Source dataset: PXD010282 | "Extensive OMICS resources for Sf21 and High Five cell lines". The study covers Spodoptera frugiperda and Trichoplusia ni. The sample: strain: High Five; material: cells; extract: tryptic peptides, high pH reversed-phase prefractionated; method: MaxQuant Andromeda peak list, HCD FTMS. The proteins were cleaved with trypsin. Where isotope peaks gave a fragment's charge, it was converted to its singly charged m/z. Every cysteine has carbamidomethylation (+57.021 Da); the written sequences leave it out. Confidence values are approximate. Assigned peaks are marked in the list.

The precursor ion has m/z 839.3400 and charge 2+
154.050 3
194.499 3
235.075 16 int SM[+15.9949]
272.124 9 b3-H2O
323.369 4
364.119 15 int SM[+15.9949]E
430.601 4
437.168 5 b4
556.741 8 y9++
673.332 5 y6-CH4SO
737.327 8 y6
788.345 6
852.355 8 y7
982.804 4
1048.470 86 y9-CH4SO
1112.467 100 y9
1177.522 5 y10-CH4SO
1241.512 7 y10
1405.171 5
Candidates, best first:
* TTSM[+15.9949]EPYDSEQM[+15.9949]AR, probability 90%
Elemental formula: C66H104N18O29S2 | Matched intensity: 90% | Backbone bonds with an ion: 4 of 13 | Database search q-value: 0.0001 | Observed mass: 1676.665 Da | Stretches of unproven order: T1-M4, P6-Y7, S9-R14